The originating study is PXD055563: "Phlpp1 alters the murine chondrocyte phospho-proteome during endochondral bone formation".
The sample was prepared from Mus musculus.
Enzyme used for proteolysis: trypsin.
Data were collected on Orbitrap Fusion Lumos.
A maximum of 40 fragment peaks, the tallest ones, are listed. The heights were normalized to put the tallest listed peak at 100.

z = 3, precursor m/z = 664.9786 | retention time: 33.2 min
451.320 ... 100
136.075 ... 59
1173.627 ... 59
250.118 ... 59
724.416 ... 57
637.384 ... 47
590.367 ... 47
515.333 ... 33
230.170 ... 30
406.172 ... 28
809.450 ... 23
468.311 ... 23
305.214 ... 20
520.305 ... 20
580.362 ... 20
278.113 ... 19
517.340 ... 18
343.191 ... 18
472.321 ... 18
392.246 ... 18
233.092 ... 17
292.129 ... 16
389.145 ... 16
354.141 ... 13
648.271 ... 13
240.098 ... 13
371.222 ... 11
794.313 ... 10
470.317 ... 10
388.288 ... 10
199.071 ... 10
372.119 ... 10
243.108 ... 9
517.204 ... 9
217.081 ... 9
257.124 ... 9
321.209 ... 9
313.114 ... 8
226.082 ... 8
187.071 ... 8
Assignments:
451.320  y1
580.362  y2
637.384  y3
724.416  y4
278.113  b2
406.172  b3
648.271  b5
389.145  b3-NH3
517.204  b4-NH3
794.313  b6-NH3
250.118  a2
187.071  internal GE
199.071  internal SE-H2O
217.081  internal SE
243.108  internal QN
257.124  internal QQ
292.129  internal YQ
136.075  Imm-Y
305.214  tag ion
Top hit: NYQQNYQNSESGEK[TMTpro]
Estimated probability: 0.99
Mods: a TMTpro tag on K14 | Molecular formula: C77[13C]7H126N22[15N]2O32 | Theoretical neutral mass: 1991.9146 Da | Intensity explained: 56% | Backbone bonds with an ion: 7 of 13 | Source protein: Y-box-binding protein 1 (Ybx1, P62960) | Protein positions: 155-168